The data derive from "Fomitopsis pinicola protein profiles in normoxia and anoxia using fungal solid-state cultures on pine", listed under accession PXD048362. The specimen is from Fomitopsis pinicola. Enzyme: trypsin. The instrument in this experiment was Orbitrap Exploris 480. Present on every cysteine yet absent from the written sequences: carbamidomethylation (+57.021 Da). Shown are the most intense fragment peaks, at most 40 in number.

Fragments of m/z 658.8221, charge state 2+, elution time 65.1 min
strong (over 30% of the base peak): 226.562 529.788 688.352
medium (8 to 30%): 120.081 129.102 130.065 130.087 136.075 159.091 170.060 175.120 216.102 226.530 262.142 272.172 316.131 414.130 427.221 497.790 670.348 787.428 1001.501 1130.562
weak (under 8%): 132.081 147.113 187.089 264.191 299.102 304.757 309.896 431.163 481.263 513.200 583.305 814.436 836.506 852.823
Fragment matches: 147.11 y1, 262.14 y2, 688.35 y6, 787.43 y7, 1001.50 y9, 1130.56 y10, 316.13 b2, 431.16 b3, 129.10 y1-H2O, 130.09 y1-NH3, 670.35 y6-H2O, 427.22 internal PTLD, 159.09 imm. W
Top hit: WEDVVPTLDDK
Probability correct: 0.99
Modifications: none
Monoisotopic mass: 1315.6296 Da
Cleavages seen: 7 of 10
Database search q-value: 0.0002
Order taken from the database: P6-D9